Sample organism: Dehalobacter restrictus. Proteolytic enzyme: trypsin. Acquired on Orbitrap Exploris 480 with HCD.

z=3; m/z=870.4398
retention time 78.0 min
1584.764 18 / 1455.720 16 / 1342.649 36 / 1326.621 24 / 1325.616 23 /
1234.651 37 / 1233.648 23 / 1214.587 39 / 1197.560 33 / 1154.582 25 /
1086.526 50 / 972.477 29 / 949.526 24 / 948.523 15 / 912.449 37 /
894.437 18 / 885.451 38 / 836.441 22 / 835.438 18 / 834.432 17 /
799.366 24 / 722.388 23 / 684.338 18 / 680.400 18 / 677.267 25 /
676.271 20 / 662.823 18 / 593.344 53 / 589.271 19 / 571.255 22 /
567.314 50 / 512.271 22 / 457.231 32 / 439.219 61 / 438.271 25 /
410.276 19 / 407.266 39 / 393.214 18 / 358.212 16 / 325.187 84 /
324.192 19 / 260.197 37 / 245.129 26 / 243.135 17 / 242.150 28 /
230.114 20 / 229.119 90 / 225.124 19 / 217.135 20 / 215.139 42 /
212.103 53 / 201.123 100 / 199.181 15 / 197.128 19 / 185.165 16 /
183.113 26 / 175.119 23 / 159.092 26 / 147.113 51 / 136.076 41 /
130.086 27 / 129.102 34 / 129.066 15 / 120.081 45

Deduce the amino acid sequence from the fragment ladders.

The 3+ precursor at m/z 870.4398 corresponds to a neutral mass of 2608.298 Da.

Series: y; read from: C-terminus; start: water plus a proton (19.018):
y1 147.113: +128.095 = K
y2 260.197: +113.084 = L/I
y3 407.266: +147.069 = F
y4 593.344: +186.078 = W
y5 722.388: +129.044 = E
y6 885.451: +163.063 = Y
y7 972.477: +87.026 = S
y8 1086.526: +114.049 = N
y9 1214.587: +128.061 = Q
y10 1342.649: +128.062 = Q
y11 1455.720: +113.071 = L/I
y12 1584.764: +129.044 = E
Last y ion to MH+: 1024.54 = a gap (residues unknown)

b series, N-terminal residue first, counted from a proton (1.007):
b2 229.119: +228.112 = a gap consistent with D + L/I, or E + V, or M + P
b4 457.231: +228.112 = a gap consistent with D + L/I, or E + V, or M + P
b 799.366: +342.135 = a gap (residues unknown)
b 912.449: +113.083 = L/I
b 1154.582: +242.133 = a gap consistent with E + L/I, or K + N

Across the two ladders, b 912.449 to the complement of y 1584.764: 113.10 = L/I

Reading, N- to C-terminus: [228.112][228.112][342.135]LLELQQNSYEWFLK (unresolved stretches are given as masses). L = Leu or Ile.

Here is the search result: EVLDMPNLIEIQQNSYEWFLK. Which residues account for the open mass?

228.112 = EV (calculated 228.111)
228.112 = LD (calculated 228.111)
342.135 = MPN (calculated 342.136)
Its calculated mass is 2608.288 Da, and the precursor gives 2608.298.

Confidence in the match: 99%
Peak annotations:
147.113 y(1)+
260.197 y(2)+
407.266 y(3)+
593.344 y(4)+
722.388 y(5)+
885.451 y(6)+
972.477 y(7)+
1086.526 y(8)+
1214.587 y(9)+
1342.649 y(10)+
1455.720 y(11)+
1584.764 y(12)+
229.119 b(2)+
457.231 b(4)+
799.366 b(7)+
912.449 b(8)+
1154.582 b(10)+
129.102 y(1)-H2O+
130.086 y(1)-NH3+
1197.560 y(9)-NH3+
1325.616 y(10)-NH3+
662.823 y(10)-H2O++
324.192 b(3)-H2O+
439.219 b(4)-H2O+
894.437 b(8)-H2O+
201.123 a(2)+
212.103 int. PN
215.139 int. IE-CO
225.124 int. IE-H2O
242.150 int. IQ
243.135 int. IE
325.187 int. PNL
438.271 int. PNLI
567.314 int. PNLIE
680.400 int. PNLIEI
120.081 immonium F
136.076 immonium Y
159.092 immonium W
1326.621 y(10)-NH3+ iso1